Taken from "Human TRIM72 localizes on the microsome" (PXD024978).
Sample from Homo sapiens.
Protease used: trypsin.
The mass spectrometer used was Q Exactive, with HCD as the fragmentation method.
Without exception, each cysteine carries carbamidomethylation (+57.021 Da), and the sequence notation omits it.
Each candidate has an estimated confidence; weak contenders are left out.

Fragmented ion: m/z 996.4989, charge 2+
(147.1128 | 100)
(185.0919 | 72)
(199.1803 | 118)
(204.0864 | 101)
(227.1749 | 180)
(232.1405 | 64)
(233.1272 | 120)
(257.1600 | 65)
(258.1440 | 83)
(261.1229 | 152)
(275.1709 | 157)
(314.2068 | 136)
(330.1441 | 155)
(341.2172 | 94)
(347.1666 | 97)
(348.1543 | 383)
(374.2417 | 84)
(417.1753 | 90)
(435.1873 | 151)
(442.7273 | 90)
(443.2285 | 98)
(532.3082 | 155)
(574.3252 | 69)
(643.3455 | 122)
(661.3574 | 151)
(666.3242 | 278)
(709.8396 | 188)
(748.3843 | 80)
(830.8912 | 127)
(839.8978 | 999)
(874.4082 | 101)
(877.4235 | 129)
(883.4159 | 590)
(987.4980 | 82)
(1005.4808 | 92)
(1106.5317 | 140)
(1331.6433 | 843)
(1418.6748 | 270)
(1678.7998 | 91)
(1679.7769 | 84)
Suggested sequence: LLSPYSPQTQETDSAVQK (prob. 99%)
Mods: none
Calculated mass: 1990.9848 Da
Error: -0.8 ppm
Share of listed intensity explained: 89%
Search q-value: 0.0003
Source protein: Disco-interacting protein 2 homolog B (DIP2B, Q9P265)
Protein positions: 48-65
Protein's organism: Homo sapiens
Observed mass: 1990.983 Da
Order taken from the database: P4-Y5, P7-Q8, T12-D13, S14-A15
Marked peaks:
mz,ion
147.1128,y1
185.0919,internal SP
199.1803,a2
227.1749,b2
233.1272,internal PY-CO
257.1600,y2-H2O
258.1440,y2-NH3
261.1229,internal PY
275.1709,y2
314.2068,b3
330.1441,internal SPY-H2O
348.1543,internal SPY
374.2417,y3
435.1873,internal SPYS
532.3082,y5
574.3252,b5
643.3455,b6-H2O
661.3574,b6
666.3242,y12++
709.8396,y13++
748.3843,y7
830.8912,y15-H2O++
839.8978,y15++
874.4082,y16-H2O++
877.4235,y8
883.4159,y16++
1005.4808,y9
1106.5317,y10
1331.6433,y12
1418.6748,y13
1678.7998,y15